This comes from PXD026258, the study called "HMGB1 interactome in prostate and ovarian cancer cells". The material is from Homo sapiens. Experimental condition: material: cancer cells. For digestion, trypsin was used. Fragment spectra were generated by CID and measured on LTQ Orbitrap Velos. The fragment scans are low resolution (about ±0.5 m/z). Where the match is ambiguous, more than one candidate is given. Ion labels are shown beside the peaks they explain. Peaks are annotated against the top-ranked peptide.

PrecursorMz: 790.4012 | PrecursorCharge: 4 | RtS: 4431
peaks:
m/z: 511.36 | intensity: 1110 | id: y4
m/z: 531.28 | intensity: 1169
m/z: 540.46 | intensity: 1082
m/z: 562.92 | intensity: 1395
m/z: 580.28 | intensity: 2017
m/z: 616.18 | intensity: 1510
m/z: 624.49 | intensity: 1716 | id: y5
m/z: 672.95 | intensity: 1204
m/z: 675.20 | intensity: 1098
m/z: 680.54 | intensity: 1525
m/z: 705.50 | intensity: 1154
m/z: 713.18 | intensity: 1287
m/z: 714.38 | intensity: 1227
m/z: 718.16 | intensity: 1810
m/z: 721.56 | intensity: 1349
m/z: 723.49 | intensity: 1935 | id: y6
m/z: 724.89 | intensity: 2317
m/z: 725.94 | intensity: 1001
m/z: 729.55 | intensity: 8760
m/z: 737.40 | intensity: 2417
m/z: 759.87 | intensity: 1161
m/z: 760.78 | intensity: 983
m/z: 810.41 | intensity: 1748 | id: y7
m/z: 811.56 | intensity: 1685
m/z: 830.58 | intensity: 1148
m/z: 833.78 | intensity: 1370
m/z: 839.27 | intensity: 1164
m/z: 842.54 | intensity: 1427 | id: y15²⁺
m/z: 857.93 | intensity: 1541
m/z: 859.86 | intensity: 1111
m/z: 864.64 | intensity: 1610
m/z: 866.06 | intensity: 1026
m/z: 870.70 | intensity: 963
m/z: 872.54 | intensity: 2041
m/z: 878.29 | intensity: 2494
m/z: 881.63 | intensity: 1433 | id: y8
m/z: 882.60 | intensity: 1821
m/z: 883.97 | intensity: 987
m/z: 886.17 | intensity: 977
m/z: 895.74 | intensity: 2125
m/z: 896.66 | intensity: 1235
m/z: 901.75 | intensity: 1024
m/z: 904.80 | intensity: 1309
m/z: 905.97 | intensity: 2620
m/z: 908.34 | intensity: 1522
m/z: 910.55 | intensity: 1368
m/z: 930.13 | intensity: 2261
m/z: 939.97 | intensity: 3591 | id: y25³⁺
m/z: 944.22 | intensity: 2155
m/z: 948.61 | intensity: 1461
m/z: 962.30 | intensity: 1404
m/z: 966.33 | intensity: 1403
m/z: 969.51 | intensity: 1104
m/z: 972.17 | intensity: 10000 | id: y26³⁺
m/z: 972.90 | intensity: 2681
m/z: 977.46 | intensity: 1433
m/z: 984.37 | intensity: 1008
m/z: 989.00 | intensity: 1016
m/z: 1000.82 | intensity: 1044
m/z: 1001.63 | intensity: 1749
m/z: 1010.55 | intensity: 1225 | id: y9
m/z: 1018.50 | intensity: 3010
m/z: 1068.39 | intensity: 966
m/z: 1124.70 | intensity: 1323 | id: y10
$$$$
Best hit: MNPPKFSKVEDMAELTCLNEASVLHNLK (highly likely)